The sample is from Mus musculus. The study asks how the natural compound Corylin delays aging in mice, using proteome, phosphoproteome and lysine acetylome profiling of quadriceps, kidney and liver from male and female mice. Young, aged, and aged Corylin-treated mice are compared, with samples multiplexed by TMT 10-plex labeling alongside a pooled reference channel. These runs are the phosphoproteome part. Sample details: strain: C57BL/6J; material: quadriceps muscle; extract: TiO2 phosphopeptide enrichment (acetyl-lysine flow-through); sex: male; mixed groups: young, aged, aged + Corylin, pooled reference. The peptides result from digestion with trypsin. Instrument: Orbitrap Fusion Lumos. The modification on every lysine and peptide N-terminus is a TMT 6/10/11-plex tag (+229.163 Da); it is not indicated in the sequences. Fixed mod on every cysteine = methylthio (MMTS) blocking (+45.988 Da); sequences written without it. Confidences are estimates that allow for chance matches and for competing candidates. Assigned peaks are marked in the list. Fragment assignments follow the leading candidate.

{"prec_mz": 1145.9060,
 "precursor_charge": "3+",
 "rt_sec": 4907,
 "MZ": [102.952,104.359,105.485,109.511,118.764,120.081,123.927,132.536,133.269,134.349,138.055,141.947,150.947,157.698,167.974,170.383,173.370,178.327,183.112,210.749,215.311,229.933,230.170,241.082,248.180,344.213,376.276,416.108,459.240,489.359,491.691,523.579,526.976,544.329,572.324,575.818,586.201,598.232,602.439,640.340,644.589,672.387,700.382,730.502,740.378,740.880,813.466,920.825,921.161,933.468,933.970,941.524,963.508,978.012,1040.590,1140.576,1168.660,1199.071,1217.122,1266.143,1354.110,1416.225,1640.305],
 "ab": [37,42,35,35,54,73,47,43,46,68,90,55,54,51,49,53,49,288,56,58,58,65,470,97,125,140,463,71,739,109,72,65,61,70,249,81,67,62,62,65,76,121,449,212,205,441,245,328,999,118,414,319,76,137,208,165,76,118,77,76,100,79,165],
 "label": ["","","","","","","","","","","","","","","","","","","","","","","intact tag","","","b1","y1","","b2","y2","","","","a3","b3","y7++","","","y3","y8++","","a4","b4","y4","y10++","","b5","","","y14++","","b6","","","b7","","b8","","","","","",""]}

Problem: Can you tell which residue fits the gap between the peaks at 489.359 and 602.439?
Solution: The residue matching the gap of 113.080 is leucine or isoleucine (L/I), residue mass 113.084.

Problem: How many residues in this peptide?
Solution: 26 residues.

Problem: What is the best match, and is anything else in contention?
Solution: NDLQLQVQSEADSLADAEERCDQLIK
Conf.: 0.99